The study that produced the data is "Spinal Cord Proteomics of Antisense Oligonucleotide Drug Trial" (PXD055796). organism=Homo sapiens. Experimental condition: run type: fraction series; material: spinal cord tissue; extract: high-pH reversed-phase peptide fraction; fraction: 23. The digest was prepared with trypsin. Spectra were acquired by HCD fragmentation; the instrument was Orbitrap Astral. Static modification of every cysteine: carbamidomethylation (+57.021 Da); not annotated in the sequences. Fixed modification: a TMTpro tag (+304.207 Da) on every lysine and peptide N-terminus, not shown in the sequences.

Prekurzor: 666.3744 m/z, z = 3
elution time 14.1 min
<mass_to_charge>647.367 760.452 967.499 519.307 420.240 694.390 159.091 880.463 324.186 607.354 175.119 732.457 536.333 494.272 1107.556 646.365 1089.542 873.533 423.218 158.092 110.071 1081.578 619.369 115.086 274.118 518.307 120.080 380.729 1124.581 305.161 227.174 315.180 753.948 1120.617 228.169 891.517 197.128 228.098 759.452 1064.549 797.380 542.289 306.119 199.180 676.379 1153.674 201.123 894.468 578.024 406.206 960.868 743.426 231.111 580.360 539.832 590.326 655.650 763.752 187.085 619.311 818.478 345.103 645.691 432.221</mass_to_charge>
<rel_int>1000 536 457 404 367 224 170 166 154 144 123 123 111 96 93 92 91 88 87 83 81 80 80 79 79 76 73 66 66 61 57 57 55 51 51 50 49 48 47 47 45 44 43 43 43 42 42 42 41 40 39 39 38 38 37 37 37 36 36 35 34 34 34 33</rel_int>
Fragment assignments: 120.080 [immonium F], 158.092 [y1-NH3], 159.091 [immonium W], 175.119 [y1], 199.180 [internal-LI-CO], 201.123 [internal-SL], 227.174 [internal-LI], 274.118 [internal-SW], 305.161 [y2-NH3], 406.206 [y3-NH3], 420.240 [b1], 432.221 [y7-NH3^2], 494.272 [y4], 519.307 [b2], 590.326 [y5-NH3], 607.354 [y5], 619.369 [a3], 647.367 [b3], 676.379 [y6-H2O], 694.390 [y6], 732.457 [a4], 743.426 [b4-NH3], 760.452 [b4], 873.533 [b5], 880.463 [y7], 967.499 [y8], 1107.556 [y9-NH3], 1124.581 [y9]
Ranking:
  DVQLIR(+0.98)SWSLATFR, 90%
Intensity explained: 70% | Bonds covered: 11 of 13 | Organism: Homo sapiens | Measured neutral mass: 1996.101 Da